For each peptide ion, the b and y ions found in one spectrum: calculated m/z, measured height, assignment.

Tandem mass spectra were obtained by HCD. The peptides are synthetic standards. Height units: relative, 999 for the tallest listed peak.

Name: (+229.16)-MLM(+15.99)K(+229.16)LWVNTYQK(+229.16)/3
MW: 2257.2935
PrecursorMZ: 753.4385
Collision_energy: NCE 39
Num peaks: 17
361.211 316 b1
376.276 999 y1
474.295 190 b2
489.798 215 b4++
504.334 658 y2
546.340 278 b5++
639.379 291 b6++
667.398 569 y3
688.914 126 b7++
745.935 101 b8++
768.445 354 y4
796.459 51 b9++
819.493 126 y9++
882.488 645 y5
981.557 329 y6
1167.636 240 y7
1280.720 76 y8

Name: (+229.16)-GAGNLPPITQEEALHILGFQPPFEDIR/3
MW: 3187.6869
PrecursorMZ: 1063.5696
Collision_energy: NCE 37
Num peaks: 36
120.081 20 Imm-F
175.119 130 y1
287.192 30 b1
288.203 699 y2
358.229 40 b2
403.230 70 y3
415.250 30 b3
529.293 400 b4
532.273 10 y4
642.377 999 b5
679.341 10 y5
739.430 70 b6
776.394 50 y6
784.915 20 y13++
873.446 380 y7
879.473 170 b15++
936.015 70 b16++
949.567 250 b8
992.557 30 b17++
1001.505 40 y8
1021.068 30 b18++
1050.615 90 b9
1094.602 10 b19++
1148.573 60 y9
1178.673 30 b10
1205.595 220 y10
1274.166 20 y22++
1307.716 30 b11
1318.679 260 y11
1431.763 120 y12
1436.758 40 b12
1507.795 50 b13
1568.822 60 y13
1620.879 70 b14
1681.906 10 y14
1752.943 10 y15

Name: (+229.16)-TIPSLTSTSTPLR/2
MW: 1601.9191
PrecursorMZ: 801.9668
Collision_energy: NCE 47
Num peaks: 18
175.119 410 y1
331.218 999 b1
381.211 150 y7++
385.256 160 y3
444.302 340 b2
486.303 30 y4
573.336 40 y5
628.387 180 b4
674.383 30 y6
741.471 90 b5
761.415 30 y7
842.518 30 b6
862.463 40 y8
929.551 10 b7
975.547 20 y9
1030.598 10 b8
1062.579 30 y10
1159.632 90 y11

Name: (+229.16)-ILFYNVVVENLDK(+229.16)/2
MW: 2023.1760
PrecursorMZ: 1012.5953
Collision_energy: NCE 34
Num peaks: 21
343.254 669 b1
376.276 999 y1
456.338 569 b2
491.303 170 y2
603.407 400 b3
718.430 170 y4
766.470 180 b4
847.472 160 y5
880.513 200 b5
946.541 190 y6
979.581 220 b6
1045.609 180 y7
1078.650 150 b7
1144.677 50 y8
1177.718 70 b8
1258.720 70 y9
1306.761 40 b9
1420.804 10 b10
1421.784 50 y10
1568.852 20 y11
1681.936 10 y12

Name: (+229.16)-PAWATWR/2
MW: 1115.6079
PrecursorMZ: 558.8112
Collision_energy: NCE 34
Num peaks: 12
175.119 999 y1
327.223 20 b1
361.198 90 y2
398.260 310 b2
462.246 80 y3
533.283 160 y4
584.339 340 b3
655.377 519 b4
719.362 190 y5
756.424 729 b5
790.399 140 y6
942.503 170 b6

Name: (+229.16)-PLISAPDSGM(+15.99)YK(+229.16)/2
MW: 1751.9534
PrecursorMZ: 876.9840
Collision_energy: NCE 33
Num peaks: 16
327.223 31 b1
376.276 343 y1
440.307 968 b2
539.339 219 y2
553.391 999 b3
640.423 624 b4
711.460 718 b5
743.396 31 y4
830.428 250 y5
923.540 343 b7
1010.572 31 b8
1042.508 281 y7
1067.593 31 b9
1113.545 94 y8
1200.577 187 y9
1313.661 94 y10

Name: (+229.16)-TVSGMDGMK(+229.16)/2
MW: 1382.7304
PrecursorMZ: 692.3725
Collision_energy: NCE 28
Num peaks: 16
331.218 340 b1
376.276 210 y1
430.286 300 b2
507.316 40 y2
517.318 140 b3
564.338 999 y3
574.340 70 b4
679.365 100 y4
705.380 80 b5
810.405 40 y5
820.407 639 b6
867.427 130 y6
877.429 30 b7
954.459 220 y7
1008.469 50 b8
1053.527 140 y8

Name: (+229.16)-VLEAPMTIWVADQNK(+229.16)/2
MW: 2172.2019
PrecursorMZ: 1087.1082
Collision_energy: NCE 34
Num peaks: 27
329.239 549 b1
376.276 190 y1
442.323 340 b2
490.319 150 y2
571.365 999 b3
618.377 549 y3
642.402 979 b4
733.404 200 y4
739.455 40 b5
766.411 20 y11++
804.441 310 y5
870.496 100 b6
903.510 160 y6
971.543 140 b7
1084.627 160 b8
1089.589 270 y7
1202.673 60 y8
1270.707 50 b9
1303.721 40 y9
1369.775 40 b10
1434.761 20 y10
1440.812 20 b11
1531.814 180 y11
1555.839 40 b12
1602.851 50 y12
1731.894 20 y13
1844.978 10 y14

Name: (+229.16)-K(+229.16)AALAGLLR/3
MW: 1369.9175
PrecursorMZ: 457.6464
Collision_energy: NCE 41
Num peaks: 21
175.119 719 y1
288.203 50 y2
294.218 140 b1++
329.736 210 b2++
365.255 430 b3++
401.287 20 y3
421.797 420 b4++
457.315 480 b5++
458.309 150 y4
485.826 999 b6++
529.346 170 y5
542.368 100 b7++
587.428 30 b1
642.430 110 y6
658.465 30 b2
713.467 110 y7
729.502 60 b3
784.504 220 y8
842.586 30 b4
913.624 50 b5
970.645 110 b6

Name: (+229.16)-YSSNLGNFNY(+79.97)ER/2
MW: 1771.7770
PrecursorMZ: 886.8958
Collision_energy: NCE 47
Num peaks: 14
175.119 999 y1
304.162 140 y2
393.234 529 b1
480.266 330 b2
547.191 80 y3
567.298 290 b3
661.234 90 y4
681.341 629 b4
794.425 140 b5
808.303 70 y5
851.446 160 b6
965.489 150 b7
979.367 30 y7
1092.451 30 y8

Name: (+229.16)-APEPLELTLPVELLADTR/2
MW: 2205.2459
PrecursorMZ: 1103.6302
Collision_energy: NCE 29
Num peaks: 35
175.119 70 y1
276.167 999 y2
301.207 869 b1
391.194 40 y3
398.260 30 b2
462.231 40 y4
527.303 549 b3
575.315 30 y5
624.355 20 b4
688.399 130 y6
737.440 110 b5
817.441 30 y7
840.483 110 y15++
866.482 210 b6
905.004 10 y16++
916.510 10 y8
953.530 230 y17++
979.566 120 b7
1013.563 579 y9
1080.614 150 b8
1126.647 150 y10
1193.698 380 b9
1227.694 220 y11
1340.778 230 y12
1389.819 40 b11
1469.821 140 y13
1518.862 70 b12
1582.905 30 y14
1631.946 50 b13
1679.958 460 y15
1745.030 30 b14
1809.000 30 y16
1816.067 20 b15
1906.053 569 y17
1931.094 300 b16

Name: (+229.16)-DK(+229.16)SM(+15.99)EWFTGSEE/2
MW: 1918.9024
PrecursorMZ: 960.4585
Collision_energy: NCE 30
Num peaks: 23
148.060 40 y1
277.103 90 y2
345.197 370 b1
364.135 80 y3
421.157 70 y4
522.204 330 y5
626.326 599 b6++
669.273 180 y6
699.860 999 b7++
702.455 80 b2
750.384 909 b8++
778.895 549 b9++
789.487 60 b3
822.411 599 b10++
886.932 909 b11++
936.522 60 b4
1065.565 200 b5
1251.644 240 b6
1398.713 210 b7
1499.760 50 b8
1556.782 30 b9
1575.720 80 y11
1643.814 10 b10

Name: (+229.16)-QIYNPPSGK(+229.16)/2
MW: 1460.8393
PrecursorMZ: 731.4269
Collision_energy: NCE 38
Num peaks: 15
309.195 20 y4++
357.721 60 y5++
358.229 679 b1
376.276 70 y1
433.297 90 y2
471.313 390 b2
520.329 60 y3
617.382 280 y4
634.376 260 b3
714.435 999 y5
748.419 460 b4
828.478 140 y6
845.472 30 b5
991.541 80 y7
1104.625 40 y8